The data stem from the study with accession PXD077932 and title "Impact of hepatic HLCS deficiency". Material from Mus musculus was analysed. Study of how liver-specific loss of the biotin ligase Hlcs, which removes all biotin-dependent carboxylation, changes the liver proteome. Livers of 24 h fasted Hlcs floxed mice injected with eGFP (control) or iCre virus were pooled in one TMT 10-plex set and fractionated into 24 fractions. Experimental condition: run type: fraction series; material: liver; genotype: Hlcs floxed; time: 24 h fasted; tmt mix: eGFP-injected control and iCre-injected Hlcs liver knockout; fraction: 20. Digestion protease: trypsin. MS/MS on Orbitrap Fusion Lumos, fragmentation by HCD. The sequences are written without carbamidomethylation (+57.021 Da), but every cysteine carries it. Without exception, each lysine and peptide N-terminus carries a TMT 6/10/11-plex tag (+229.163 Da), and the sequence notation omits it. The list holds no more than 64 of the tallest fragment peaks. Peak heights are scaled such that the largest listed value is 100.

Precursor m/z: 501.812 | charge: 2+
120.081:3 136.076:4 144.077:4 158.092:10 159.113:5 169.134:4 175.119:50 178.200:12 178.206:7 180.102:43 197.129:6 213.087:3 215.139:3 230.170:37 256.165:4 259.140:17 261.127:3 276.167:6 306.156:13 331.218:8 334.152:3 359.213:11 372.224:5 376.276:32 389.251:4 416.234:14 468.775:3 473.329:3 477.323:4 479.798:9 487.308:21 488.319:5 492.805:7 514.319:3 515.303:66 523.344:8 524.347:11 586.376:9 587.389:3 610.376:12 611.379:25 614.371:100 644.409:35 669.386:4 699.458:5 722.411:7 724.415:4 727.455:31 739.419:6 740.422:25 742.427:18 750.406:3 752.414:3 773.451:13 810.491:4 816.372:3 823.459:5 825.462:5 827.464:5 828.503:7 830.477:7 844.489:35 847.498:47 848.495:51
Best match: EGVVITR 99%
Chemical formula: C41[13C]4H80N11[15N]O13; Bond coverage: 6 of 6; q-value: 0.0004; Protein match: N-acylethanolamine-hydrolyzing acid amidase (Naaa, Q9D7V9); Position in protein: 262-268; Organism: Mus musculus; Order taken from the database: none
Peaks accounted for:
y1-NH3	158.092
y1	175.119
int. IT-H2O	197.129
int. IT	215.139
tag ion	230.170
int. GVV	256.165
y2-NH3	259.140
y2	276.167
a1	331.218
b1	359.213
y3-NH3	372.224
y3	389.251
b2	416.234
a3	487.308
y4	488.319
parent-H2O^2+	492.805
b3	515.303
a4	586.376
y5	587.389
b4	614.371
y6	644.409
a5	699.458
b5	727.455
b6-H2O	810.491
b6	828.503